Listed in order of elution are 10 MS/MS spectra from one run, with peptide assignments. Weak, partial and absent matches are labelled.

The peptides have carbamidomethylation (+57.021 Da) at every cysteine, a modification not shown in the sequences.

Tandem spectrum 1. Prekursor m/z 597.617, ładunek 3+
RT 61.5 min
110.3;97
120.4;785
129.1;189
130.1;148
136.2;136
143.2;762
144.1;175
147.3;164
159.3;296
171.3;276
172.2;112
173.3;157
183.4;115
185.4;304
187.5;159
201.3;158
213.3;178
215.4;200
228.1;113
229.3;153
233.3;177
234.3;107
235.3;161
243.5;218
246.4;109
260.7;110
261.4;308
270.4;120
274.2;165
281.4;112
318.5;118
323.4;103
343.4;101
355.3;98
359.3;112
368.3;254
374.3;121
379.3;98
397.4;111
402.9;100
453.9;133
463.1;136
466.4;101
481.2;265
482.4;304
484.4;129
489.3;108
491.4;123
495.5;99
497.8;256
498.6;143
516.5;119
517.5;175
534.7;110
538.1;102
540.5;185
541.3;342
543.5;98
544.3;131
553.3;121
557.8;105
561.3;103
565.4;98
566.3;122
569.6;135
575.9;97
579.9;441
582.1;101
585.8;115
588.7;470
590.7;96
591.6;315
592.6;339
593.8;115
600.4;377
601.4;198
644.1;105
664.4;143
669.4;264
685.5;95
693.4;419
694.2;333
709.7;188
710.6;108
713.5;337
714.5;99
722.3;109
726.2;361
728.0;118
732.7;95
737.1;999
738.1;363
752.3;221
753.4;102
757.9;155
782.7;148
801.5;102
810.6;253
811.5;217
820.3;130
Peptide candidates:
1. GIFSWACVNHELDNK isolated at M+1, 0.95
Calculated mass: 1788.8254 Da; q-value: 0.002; Stretches of unproven order: G1-I2, A6-D13
Explained peaks:
imm(H) 110.3
imm(F) 120.4
a2 143.2
y1 147.3
imm(W) 159.3
b2 171.3
y2 261.4
y10++ 600.4
y11++ 693.4
y12++ 737.1
y13++ 810.6

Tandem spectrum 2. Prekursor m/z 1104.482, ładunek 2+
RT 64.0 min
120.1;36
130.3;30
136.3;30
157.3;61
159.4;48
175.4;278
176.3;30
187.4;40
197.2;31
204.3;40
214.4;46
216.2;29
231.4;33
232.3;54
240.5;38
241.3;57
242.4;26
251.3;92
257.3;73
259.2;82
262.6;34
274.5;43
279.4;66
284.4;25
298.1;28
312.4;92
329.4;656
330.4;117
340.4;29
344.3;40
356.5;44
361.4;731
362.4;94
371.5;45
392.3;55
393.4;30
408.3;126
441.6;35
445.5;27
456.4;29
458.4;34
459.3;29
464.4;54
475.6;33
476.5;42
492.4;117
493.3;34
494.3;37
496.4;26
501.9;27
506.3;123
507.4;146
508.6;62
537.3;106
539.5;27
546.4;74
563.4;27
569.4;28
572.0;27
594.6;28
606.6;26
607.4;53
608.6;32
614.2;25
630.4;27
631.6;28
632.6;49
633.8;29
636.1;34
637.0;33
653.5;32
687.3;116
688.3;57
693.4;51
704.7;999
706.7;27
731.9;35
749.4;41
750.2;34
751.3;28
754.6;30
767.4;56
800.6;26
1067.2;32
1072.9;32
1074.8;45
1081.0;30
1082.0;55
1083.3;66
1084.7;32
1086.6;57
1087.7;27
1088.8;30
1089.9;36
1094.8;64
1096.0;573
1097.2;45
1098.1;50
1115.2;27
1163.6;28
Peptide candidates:
1. RGDYPDYQQWMGFSDSVR isolated at M+1, 0.85
Calculated mass: 2205.9538 Da; Stretches of unproven order: R1-G2, P5-D6, Y7-Q9, W10-M11, G12-F13
Explained peaks:
imm(F) 120.1
imm(Y) 136.3
y1-H2O 157.3
imm(W) 159.4
y1 175.4
b2-NH3 197.2
b2 214.4
y2-NH3 257.3
y2 274.5
b3-NH3 312.4
b3 329.4
y3 361.4
y3 iso1 362.4
y4-H2O 458.4
a4 464.4
y4 476.5
b4 492.4
b4 iso1 493.3
y5 563.4
b6-NH3 687.3
b6-NH3 iso1 688.3
b6 704.7
y7 767.4
y9 1084.7

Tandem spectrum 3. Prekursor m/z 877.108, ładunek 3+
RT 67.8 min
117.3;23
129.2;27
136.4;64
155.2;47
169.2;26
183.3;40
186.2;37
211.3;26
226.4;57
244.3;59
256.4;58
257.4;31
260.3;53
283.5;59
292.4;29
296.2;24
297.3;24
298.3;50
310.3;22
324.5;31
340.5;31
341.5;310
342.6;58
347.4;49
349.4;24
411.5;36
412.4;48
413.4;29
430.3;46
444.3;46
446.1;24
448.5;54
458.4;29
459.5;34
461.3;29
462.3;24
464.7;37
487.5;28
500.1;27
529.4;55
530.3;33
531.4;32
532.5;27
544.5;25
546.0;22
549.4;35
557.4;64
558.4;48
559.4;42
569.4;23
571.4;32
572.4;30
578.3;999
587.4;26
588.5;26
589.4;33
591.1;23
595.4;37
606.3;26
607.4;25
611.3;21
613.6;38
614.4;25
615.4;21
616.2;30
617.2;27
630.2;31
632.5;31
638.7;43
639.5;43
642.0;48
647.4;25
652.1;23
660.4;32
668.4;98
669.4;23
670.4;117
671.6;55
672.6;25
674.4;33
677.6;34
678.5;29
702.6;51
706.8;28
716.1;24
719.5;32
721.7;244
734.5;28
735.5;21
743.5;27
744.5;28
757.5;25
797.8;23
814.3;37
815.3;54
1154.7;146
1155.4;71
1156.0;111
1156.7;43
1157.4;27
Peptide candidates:
1. VCSPIISGLYQ(+0.98)GAGAPGAGGFGAQAPPK, 0.70
2. VCSPIISGLYQGAGAPGAGGFGAQAPPK isolated at M+1, 0.10
Explained peaks for the first candidate:
y2 244.3
b2 260.3
y3 341.5
b3 347.4
y4 412.4
b4 444.3
b5 557.4
y7 668.4
y7 iso1 669.4
b6 670.4
b6 iso1 671.6
b7 757.5
y13 1154.7

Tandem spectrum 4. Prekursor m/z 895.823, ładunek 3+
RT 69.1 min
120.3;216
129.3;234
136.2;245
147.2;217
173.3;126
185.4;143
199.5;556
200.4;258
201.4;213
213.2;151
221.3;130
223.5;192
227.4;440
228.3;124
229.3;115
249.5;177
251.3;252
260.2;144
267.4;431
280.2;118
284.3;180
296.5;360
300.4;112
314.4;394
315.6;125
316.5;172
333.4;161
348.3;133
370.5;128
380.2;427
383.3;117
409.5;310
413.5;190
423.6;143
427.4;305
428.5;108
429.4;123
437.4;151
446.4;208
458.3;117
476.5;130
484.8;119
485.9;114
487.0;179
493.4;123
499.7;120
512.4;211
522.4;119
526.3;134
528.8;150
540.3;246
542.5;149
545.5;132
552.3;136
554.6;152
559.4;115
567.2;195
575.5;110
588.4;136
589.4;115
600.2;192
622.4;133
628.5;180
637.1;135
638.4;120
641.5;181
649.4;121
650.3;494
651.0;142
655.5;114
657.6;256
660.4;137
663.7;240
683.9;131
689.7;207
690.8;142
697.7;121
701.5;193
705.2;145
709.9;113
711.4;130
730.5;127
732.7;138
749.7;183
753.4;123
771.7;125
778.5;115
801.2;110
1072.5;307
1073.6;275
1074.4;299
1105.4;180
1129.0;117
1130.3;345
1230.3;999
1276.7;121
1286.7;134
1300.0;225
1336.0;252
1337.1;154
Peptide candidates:
1. ILSLICNNSSEKPTAQQLQ(+0.98)ILWK, 0.60
2. ILSLICNNSSEKPTAQ(+0.98)QLQILWK, 0.10
3. ILSLICNNSSEKPTAQQ(+0.98)LQILWK, 0.05
Positional isomers that this scan does not fully resolve.
Explained peaks for the first candidate:
y1 147.2
a2 199.5
b2 227.4
b3 314.4
y2 333.4
b4-H2O 409.5
b4 427.4
b4 iso1 428.5
y3-NH3 429.4
y3 446.4
y4-NH3 542.5
y4 559.4
y19++ 1130.3
y21++ 1230.3
y22++ 1286.7

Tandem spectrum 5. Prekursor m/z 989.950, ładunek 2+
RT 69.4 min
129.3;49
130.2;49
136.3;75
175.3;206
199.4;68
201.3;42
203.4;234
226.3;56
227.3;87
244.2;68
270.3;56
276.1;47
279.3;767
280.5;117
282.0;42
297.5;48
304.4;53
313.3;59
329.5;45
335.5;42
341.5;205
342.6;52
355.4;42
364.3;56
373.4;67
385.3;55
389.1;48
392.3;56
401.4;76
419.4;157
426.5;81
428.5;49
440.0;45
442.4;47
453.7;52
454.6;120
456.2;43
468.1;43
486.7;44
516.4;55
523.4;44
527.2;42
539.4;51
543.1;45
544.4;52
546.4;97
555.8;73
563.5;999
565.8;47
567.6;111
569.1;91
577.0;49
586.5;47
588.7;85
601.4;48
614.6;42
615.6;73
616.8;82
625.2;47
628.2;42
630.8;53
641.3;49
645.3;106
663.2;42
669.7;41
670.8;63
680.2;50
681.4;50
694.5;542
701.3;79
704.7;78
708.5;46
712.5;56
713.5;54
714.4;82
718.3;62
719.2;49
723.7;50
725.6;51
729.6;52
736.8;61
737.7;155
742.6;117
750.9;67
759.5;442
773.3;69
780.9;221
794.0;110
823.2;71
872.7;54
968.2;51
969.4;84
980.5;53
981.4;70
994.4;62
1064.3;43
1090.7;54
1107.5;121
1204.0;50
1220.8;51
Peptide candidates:
1. MATDPENIIK(+43.01)EMPMCR, 0.90
Calculated mass: 1977.8781 Da; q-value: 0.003; Stretches of unproven order: M1-A2, I9-E11, P13-M14, C15-R16
Explained peaks:
y1 or a2 175.3
b2 203.4
b3 304.4
y2 335.5
b4-H2O 401.4
b4 419.4
b5 516.4
y4-NH3 546.4
y4 563.5
b6 645.3
y5 694.5
b7-NH3 742.6
b7 759.5
y12++ 780.9
b8 872.7
y8-NH3 1090.7
y8 1107.5
y9 1220.8

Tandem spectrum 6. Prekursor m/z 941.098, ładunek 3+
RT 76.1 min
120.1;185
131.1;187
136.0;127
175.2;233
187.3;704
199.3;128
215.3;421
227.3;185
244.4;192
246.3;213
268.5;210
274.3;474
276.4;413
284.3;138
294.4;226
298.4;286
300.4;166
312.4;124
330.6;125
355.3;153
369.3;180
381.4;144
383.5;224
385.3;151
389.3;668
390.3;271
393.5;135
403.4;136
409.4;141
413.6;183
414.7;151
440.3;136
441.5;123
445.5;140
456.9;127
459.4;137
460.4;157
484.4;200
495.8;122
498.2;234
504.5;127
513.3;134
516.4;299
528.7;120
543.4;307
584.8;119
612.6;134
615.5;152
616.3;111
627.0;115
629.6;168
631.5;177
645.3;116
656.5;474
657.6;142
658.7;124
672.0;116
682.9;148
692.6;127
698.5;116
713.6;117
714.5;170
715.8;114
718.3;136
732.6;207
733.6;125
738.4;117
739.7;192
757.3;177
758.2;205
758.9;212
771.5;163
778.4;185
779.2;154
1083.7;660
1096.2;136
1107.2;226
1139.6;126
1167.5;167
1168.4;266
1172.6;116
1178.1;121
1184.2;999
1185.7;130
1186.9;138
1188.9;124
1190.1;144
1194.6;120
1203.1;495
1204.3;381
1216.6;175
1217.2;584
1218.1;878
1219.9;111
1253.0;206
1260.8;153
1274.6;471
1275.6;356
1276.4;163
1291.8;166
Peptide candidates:
1. ICDPGLTSFEPEALGN(+0.98)LVEGM(+15.99)DFHR, 0.90
Calculated mass: 2820.2735 Da; Stretches of unproven order: I1-C2, P4-G5, T7-E12, A13-L14, G15-E19, G20-D22
Explained peaks:
imm(F) 120.1
y1 175.2
b2 274.3
y2 312.4
b3 389.3
y3 459.4
b5 543.4
b6 656.5
b6 iso1 657.6
y13++ 738.4
y6 778.4
y19++ 1083.7
y22++ 1217.2
y23++ 1274.6
y11 1291.8

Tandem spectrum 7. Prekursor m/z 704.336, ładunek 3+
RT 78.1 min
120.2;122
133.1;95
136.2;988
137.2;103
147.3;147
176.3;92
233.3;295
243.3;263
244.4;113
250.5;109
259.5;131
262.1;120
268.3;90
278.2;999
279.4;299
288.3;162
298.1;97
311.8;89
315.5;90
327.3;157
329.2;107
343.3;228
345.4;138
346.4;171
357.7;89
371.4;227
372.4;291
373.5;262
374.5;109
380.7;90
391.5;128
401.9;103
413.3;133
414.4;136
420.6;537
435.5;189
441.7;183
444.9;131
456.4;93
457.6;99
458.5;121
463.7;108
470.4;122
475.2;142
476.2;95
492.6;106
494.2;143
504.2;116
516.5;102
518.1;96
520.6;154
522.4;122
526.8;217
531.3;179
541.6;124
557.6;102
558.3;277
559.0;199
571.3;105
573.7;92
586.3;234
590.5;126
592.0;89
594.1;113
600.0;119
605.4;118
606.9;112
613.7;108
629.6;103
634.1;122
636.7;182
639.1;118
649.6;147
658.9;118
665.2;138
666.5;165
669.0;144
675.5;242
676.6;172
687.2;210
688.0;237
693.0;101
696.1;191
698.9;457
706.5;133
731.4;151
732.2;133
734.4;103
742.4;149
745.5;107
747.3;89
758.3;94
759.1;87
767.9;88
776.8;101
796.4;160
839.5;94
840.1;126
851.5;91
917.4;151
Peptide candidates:
1. YNLEELYQAVEN(+0.98)LCSHK, 0.45
2. YNLEELYQAVENLCSHK isolated at M+1, 0.25
3. YNLEELYQ(+0.98)AVENLCSHK, 0.15
Explained peaks for the first candidate:
imm(Y) 136.2
y1 147.3
b2 278.2
y4 531.3
y10++ 594.1
y11++ 675.5

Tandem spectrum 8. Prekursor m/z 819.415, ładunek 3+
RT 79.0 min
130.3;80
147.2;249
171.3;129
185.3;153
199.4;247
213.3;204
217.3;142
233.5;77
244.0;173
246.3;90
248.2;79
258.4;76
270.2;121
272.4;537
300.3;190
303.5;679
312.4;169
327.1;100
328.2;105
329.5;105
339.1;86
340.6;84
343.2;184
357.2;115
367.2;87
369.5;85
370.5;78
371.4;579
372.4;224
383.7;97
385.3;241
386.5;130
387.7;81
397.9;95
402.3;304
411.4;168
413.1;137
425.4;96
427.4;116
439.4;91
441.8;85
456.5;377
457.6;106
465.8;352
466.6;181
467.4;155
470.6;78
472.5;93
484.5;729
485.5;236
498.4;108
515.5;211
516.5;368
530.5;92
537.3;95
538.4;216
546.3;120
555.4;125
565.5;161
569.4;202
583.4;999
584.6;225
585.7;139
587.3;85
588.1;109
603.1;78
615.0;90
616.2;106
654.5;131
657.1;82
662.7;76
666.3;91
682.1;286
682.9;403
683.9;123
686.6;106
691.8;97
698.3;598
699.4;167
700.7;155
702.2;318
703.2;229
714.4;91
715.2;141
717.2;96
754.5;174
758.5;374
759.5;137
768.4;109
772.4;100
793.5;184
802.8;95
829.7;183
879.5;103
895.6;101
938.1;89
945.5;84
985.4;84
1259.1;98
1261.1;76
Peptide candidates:
1. GDVVLVVPSDSEADQDAGWLVGVK isolated at M+1, 0.80
2. GDVVLVVPSDSEADQ(+0.98)DAGWLVGVK, 0.05
Deamidation and a 13C precursor both add about 1 Da.
Explained peaks for the first candidate:
y1 147.2
y2 246.3
y5++ 258.4
b3 272.4
y3 303.5
b4 371.4
y4-NH3 385.3
y4 402.3
b5 484.5
b5 iso1 485.5
y5 515.5
b6-H2O 565.5
b6 583.4
b6 iso1 584.6
y7 758.5
y7 iso1 759.5
y8 829.7

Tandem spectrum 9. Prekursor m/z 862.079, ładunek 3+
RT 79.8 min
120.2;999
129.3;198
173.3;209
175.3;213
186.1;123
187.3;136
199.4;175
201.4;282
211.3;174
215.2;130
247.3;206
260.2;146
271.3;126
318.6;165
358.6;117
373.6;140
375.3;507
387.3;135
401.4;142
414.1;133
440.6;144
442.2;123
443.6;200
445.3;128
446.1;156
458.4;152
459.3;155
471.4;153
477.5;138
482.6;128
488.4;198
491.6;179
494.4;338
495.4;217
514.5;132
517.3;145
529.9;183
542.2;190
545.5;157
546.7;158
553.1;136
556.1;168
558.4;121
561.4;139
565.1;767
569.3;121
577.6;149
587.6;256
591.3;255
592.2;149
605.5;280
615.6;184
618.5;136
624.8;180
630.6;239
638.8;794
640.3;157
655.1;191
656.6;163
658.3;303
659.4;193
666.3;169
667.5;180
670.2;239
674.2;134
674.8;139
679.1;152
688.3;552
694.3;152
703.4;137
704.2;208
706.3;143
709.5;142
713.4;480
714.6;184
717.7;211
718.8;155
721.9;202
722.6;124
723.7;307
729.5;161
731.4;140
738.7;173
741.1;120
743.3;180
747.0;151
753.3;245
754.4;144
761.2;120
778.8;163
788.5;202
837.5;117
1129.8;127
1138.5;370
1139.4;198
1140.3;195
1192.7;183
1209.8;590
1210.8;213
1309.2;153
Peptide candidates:
1. AKEEEAPLLFFVAGEDDMTDSLR isolated at M+1, 0.30
Explained peaks:
imm(F) 120.2
y1 175.3
y3 375.3
b4 458.4
b9++ 491.6
b10++ 565.1
y5 591.3
y11++ 605.5
y12++ 655.1
b6 658.3
b12++ 688.3
y6 722.6
b13++ 723.7
y7 837.5
y10 1138.5
y10 iso1 1139.4
y21++ 1192.7
y11 1209.8
y11 iso1 1210.8

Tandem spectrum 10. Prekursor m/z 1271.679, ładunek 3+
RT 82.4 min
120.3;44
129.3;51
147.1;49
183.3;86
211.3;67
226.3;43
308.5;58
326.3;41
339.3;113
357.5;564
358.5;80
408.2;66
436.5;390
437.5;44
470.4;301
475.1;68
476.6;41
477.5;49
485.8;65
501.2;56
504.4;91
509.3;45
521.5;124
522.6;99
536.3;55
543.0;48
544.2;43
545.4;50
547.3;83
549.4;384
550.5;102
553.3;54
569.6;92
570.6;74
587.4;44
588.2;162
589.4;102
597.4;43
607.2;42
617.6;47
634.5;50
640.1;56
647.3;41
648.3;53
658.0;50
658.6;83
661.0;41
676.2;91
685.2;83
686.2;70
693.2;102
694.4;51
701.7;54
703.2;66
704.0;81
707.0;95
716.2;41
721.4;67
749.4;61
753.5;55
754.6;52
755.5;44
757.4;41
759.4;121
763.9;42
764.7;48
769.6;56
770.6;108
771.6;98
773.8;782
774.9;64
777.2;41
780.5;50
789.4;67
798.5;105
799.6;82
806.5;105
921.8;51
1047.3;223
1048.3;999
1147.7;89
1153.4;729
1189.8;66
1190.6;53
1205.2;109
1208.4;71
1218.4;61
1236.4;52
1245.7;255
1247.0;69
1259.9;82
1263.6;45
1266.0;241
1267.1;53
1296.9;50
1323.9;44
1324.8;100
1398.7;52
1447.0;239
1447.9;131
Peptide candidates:
1. LSSSFGNLDPFGTGQPLPPLQIPQ(+0.98)QSAQHSIVLPLK, 0.25
2. LSSSFGNLDPFGTGQPLPPLQIPQQSAQ(+0.98)HSIVLPLK, 0.25
3. LSSSFGNLDPFGTGQPLPPLQ(+0.98)IPQQSAQHSIVLPLK, 0.15
4. LSSSFGNLDPFGTGQPLPPLQIPQQ(+0.98)SAQHSIVLPLK, 0.15
Positional isomers that this scan does not fully resolve.
Explained peaks for the first candidate:
imm(F) 120.3
y1-H2O 129.3
y1 147.1
b2-H2O 183.3
y3-H2O 339.3
y3 357.5
y3 iso1 358.5
y4 470.4
b5-H2O 504.4
y5 569.6
b7 or y19-H2O+++ 693.2
y7 769.6
b8 806.5
y19++ 1048.3
b11-H2O 1147.7
y21++ 1153.4
y34+++ 1205.2
y23++ 1245.7
precursor-H2O+++ 1266.0
b13 1323.9
y25++ 1324.8
y27++ 1447.0

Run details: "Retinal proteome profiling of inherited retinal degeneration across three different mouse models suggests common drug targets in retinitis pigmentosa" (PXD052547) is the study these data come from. The specimen is from Mus musculus. The enzyme used for digestion was trypsin. Instrument used: Orbitrap Fusion Lumos. Fragmentation used: HCD. Fragment m/z values are accurate only to about 0.5.